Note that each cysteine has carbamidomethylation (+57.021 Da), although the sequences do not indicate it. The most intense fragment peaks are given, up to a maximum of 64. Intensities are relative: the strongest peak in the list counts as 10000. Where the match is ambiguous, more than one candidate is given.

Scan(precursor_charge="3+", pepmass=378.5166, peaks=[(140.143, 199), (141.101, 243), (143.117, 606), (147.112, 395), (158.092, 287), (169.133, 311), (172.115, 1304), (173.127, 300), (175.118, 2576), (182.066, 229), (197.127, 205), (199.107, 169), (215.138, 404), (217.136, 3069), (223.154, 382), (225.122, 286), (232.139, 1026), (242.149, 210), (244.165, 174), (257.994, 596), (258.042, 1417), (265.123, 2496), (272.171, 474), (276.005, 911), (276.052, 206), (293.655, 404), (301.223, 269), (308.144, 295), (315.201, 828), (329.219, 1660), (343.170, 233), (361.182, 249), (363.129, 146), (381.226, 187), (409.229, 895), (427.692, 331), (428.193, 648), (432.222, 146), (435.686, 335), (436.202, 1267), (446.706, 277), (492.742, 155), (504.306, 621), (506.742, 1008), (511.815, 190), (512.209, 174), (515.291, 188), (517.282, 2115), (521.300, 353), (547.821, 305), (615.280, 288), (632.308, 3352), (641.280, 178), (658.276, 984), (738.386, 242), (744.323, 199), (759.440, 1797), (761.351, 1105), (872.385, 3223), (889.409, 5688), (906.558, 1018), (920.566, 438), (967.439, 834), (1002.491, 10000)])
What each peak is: 175.118 y1 +R | 232.139 y2 +G | 361.182 y3 +E | 517.282 y4 +R | 632.308 y5 +N(deam) | 761.351 y6 +E | 889.409 y7 +Q | 1002.491 y8 +L | 158.092 y1-NH3 | 343.170 y3-H2O | 615.280 y5-NH3 | 308.144 y5-NH3(2+) | 744.323 y6-NH3 | 872.385 y7-NH3 | 436.202 y7-H2O(2+) | 492.742 y8-H2O(2+) | 217.136 a2 | 242.149 internal LQ
Suggested sequence: MLQEN(deam)REGR - near certain
Mods: deamidation on N5; Formula: C44H76N16O17S; Theoretical neutral mass: 1132.5295 Da; Mass error: -1.4 ppm; Matched intensity: 58%; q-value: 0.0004; Neutral mass: 1132.528 Da

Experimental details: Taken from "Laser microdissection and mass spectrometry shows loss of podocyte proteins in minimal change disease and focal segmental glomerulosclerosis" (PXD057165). Source species: Homo sapiens. Recorded for this sample: material: kidney glomeruli (laser-microdissected, FFPE biopsy); clinical group: control (time zero kidney transplant). The proteins were cleaved with trypsin. What were the spectra measured on? Q Exactive.